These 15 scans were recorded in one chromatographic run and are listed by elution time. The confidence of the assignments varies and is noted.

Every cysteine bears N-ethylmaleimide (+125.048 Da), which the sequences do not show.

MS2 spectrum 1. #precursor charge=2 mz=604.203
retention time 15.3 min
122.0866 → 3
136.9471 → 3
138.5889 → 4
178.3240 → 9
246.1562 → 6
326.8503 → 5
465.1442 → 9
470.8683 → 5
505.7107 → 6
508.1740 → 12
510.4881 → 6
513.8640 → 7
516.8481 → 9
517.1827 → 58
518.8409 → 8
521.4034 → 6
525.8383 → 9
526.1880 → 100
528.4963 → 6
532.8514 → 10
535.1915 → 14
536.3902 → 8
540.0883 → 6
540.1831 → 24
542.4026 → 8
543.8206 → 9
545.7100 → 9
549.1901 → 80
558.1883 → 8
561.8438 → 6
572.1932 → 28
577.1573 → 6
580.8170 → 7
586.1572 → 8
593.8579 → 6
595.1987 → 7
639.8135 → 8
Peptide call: not identified

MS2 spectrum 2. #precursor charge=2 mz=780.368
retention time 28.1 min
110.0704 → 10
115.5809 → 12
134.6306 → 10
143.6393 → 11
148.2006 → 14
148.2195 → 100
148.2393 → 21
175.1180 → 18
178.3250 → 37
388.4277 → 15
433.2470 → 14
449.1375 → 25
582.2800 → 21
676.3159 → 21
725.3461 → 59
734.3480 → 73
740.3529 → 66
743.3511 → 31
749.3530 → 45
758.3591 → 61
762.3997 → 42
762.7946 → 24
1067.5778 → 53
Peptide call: no peptide assigned

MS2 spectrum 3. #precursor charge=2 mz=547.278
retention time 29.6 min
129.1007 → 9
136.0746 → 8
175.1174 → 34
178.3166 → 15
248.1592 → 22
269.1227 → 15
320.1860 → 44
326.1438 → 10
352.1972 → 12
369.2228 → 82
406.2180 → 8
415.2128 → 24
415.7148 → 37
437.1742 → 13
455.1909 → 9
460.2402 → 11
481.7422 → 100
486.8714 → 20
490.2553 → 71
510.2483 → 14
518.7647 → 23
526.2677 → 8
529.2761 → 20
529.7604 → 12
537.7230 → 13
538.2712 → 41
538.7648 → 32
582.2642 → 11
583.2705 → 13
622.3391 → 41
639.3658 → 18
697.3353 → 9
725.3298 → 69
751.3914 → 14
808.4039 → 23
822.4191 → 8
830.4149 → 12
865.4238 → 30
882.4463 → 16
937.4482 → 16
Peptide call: no confident match

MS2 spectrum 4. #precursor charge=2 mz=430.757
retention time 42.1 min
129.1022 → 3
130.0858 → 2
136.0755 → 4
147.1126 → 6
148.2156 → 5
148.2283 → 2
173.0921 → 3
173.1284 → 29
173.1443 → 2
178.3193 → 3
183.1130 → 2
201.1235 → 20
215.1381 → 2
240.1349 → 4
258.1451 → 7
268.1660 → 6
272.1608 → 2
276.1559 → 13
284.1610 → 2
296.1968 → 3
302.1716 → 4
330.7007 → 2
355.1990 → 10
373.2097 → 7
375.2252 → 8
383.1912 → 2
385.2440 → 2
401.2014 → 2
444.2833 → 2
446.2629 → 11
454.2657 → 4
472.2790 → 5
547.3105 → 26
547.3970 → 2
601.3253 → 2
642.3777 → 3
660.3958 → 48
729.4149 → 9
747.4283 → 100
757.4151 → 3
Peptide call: ISLTAVEK (firm, 98%)
What each peak is:
mz,ion
129.1022,y1-H2O+
130.0858,y1-NH3+
147.1126,y1+
173.0921,internal TA
173.1284,a2+
183.1130,b2-H2O+
201.1235,b2+
215.1381,internal LT
258.1451,y2-H2O+
272.1608,internal TAV
276.1559,y2+
284.1610,internal SLT-H2O
296.1968,b3-H2O+
302.1716,internal SLT
330.7007,y6++
373.2097,internal SLTA
375.2252,y3+
385.2440,internal LTAV
401.2014,internal TAVE
446.2629,y4+
547.3105,y5+
660.3958,y6+
729.4149,y7-H2O+
747.4283,y7+

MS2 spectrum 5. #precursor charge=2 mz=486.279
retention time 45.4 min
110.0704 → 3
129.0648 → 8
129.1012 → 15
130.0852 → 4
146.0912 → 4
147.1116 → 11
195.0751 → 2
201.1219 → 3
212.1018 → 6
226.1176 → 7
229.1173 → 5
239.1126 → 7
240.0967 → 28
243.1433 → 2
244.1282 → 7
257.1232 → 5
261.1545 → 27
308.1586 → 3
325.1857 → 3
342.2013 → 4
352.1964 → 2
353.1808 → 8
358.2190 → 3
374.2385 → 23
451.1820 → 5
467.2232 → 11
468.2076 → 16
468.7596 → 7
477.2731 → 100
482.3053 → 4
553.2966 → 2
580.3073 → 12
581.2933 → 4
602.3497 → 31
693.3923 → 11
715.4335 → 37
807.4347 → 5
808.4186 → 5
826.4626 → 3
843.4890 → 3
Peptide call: QQLDILNK (firm, 98%)
What each peak is:
mz,ion
129.1012,y1-H2O+
130.0852,y1-NH3+
147.1116,y1+
201.1219,internal LD-CO
229.1173,internal LD
239.1126,b2-H2O+
240.0967,b2-NH3+
243.1433,y2-H2O+
244.1282,y2-NH3+
257.1232,b2+
261.1545,y2+
342.2013,internal LDI
352.1964,b3-H2O+
353.1808,b3-NH3+
358.2190,y6++
374.2385,y3+
467.2232,b4-H2O+
468.2076,b4-NH3+
477.2731,p-H2O++
580.3073,b5-H2O+
581.2933,b5-NH3+
602.3497,y5+
693.3923,b6-H2O+
715.4335,y6+
807.4347,b7-H2O+
808.4186,b7-NH3+
826.4626,y7-NH3+
843.4890,y7+

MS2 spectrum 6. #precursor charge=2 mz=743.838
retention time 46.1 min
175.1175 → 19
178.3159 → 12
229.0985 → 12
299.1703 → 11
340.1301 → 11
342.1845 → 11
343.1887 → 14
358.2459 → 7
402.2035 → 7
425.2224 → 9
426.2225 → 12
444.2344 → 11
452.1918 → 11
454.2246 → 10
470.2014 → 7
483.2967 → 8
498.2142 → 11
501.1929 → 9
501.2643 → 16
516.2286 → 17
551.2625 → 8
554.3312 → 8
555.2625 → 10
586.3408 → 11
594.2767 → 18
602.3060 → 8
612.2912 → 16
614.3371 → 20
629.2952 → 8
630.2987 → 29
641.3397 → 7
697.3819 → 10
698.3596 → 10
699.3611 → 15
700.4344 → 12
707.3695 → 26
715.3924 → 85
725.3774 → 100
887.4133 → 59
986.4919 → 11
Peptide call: unassigned

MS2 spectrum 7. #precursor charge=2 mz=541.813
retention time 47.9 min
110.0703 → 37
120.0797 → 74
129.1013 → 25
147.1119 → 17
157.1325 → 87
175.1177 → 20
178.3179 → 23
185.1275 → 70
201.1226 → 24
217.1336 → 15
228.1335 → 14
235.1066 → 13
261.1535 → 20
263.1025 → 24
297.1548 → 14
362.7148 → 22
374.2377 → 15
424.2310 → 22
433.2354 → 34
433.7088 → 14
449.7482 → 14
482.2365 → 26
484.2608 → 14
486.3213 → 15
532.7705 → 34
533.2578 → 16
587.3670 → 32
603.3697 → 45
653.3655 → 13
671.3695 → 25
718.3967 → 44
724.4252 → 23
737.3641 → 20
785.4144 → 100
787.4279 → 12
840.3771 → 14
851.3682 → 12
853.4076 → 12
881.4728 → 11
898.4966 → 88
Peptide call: ALLNEPALNK (good, 95%)
What each peak is:
mz,ion
129.1013,y1-H2O+
147.1119,y1+
157.1325,a2+
185.1275,b2+
261.1535,y2+
374.2377,y3+
449.7482,y8++
653.3655,y6-H2O+
671.3695,y6+
785.4144,y7+
881.4728,y8-NH3+
898.4966,y8+

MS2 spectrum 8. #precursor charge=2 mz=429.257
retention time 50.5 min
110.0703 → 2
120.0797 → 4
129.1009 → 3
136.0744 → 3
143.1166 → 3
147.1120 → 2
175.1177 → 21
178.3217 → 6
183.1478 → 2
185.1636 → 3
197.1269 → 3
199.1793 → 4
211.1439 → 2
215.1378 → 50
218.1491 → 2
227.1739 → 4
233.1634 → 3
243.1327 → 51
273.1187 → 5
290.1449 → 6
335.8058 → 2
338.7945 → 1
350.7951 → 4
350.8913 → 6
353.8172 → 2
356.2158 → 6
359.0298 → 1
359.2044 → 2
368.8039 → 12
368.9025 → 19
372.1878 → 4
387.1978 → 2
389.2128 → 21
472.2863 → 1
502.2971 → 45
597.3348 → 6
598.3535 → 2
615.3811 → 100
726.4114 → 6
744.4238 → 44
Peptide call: IEILVDR (good, 95%)
What each peak is:
mz,ion
175.1177,y1+
199.1793,internal IL-CO
215.1378,a2+
227.1739,internal IL
243.1327,b2+
273.1187,y2-NH3+
290.1449,y2+
356.2158,b3+
372.1878,y3-NH3+
389.2128,y3+
502.2971,y4+
598.3535,y5-NH3+
615.3811,y5+
726.4114,y6-H2O+
744.4238,y6+

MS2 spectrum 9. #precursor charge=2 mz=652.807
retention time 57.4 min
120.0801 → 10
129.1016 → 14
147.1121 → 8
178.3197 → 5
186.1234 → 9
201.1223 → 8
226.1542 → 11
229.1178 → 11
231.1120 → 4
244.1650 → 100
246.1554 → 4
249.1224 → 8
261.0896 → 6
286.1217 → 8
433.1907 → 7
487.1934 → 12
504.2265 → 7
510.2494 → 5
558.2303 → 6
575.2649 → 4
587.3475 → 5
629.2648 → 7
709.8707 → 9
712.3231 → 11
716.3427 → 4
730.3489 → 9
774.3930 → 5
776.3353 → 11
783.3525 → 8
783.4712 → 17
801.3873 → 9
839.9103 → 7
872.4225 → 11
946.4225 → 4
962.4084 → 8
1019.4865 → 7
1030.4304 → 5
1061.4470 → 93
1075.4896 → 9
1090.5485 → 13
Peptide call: no peptide assigned

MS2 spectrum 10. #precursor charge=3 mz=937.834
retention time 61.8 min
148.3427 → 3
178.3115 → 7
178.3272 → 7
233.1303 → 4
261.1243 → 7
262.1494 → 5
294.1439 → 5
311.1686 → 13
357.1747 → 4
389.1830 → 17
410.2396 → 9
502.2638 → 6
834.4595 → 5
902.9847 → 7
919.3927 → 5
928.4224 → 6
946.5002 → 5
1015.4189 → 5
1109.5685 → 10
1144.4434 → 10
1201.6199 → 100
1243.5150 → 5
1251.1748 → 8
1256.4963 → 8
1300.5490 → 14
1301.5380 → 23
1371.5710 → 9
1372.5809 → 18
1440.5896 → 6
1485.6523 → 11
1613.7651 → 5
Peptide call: NPVVPSPASASPSGAAPASPARPAFAPLAR (tentative, 60%)
What each peak is:
mz,ion
294.1439,b3-NH3+
311.1686,b3+
410.2396,b4+
902.9847,y19++
946.5002,y20++
1109.5685,y24++
1201.6199,y26++

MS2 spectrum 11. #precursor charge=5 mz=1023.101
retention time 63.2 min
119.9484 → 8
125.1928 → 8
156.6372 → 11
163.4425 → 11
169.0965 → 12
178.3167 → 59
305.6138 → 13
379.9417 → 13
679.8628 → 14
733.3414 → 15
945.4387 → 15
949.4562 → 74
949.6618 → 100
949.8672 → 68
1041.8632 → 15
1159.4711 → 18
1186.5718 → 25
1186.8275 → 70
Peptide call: not identified

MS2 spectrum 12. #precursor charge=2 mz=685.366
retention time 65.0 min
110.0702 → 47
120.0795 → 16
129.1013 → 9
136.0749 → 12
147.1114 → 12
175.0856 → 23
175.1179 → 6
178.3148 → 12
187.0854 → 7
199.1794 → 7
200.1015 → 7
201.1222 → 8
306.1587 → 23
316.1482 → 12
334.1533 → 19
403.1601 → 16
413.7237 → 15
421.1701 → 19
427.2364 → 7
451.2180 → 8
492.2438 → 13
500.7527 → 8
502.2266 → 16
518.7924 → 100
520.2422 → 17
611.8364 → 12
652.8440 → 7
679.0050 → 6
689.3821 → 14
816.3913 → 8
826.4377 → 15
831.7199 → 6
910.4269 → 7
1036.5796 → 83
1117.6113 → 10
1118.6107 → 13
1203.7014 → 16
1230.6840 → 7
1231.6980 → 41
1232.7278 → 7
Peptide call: FWPLHSVLQDK (good, 85%)
What each peak is:
mz,ion
110.0702,H immonium
120.0795,F immonium
129.1013,y1-H2O+
147.1114,y1+
306.1587,a2+
316.1482,b2-H2O+
334.1533,b2+
413.7237,y7++
518.7924,y9++
611.8364,y10++
689.3821,y6+
826.4377,y7+
1036.5796,y9+

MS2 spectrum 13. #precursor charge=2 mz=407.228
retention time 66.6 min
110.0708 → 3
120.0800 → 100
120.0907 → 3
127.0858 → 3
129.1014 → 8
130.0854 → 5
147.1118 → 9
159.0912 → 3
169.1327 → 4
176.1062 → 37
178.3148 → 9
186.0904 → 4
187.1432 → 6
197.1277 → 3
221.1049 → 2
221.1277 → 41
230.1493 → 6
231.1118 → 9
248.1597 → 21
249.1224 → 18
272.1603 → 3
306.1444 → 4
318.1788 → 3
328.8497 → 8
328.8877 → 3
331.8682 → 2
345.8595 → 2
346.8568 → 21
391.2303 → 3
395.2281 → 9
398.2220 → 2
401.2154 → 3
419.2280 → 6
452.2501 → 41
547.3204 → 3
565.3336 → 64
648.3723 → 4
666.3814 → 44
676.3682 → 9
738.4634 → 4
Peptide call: unassigned

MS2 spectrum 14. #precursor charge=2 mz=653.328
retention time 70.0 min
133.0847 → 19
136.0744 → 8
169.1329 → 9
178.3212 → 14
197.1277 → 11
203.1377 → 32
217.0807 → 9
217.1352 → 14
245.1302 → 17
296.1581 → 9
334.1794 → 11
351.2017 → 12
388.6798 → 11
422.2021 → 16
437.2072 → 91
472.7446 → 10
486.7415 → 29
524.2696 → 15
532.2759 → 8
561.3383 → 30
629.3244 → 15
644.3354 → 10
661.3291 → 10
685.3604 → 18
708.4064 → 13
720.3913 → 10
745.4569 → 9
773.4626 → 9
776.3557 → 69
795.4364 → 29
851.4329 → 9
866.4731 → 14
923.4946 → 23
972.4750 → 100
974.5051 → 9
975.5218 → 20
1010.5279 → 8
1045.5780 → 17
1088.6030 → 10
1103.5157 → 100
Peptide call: no reliable match

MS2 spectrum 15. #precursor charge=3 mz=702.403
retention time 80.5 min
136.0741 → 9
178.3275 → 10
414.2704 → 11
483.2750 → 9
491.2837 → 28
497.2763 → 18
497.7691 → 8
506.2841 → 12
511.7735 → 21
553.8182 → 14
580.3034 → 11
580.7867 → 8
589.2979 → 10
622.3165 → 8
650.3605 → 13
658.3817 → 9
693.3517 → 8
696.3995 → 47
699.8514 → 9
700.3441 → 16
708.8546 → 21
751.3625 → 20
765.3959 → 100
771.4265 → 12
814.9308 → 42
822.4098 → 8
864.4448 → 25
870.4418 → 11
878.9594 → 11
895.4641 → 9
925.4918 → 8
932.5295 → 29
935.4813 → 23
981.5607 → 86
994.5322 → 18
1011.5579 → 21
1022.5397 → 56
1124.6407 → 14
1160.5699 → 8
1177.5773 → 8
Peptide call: QLTGLRENVIPLIEDGPLK (good, 90%)
What each peak is:
mz,ion
414.2704,y4+
491.2837,y9++
497.2763,b9-H2O++
497.7691,b9-NH3++
506.2841,b9++
553.8182,b10-H2O++
696.3995,p-H2O+++
771.4265,y7+
895.4641,b8-NH3+
932.5295,y17++
981.5607,y9+
994.5322,b9-NH3+
1011.5579,b9+
1124.6407,b10+
Probably co-isolated: LEHIEELANQVIQEHPPEQWIPR/4 at m/z 702.11, with b5+ 622.3165, b6+ 751.3625, b7+ 864.4448, y7+ 925.4918, b8+ 935.4813, y8+ 1022.5397, b10+ 1177.5773

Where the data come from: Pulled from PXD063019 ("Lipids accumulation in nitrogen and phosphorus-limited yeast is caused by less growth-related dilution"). Species listed for the study: Yarrowia lipolytica and Rhodotorula toruloides. Experimental condition: strain: IFO0880; material: cells; method: label-free data-dependent acquisition, Orbitrap Fusion Lumos. Protease used: trypsin. Precursors were fragmented using HCD.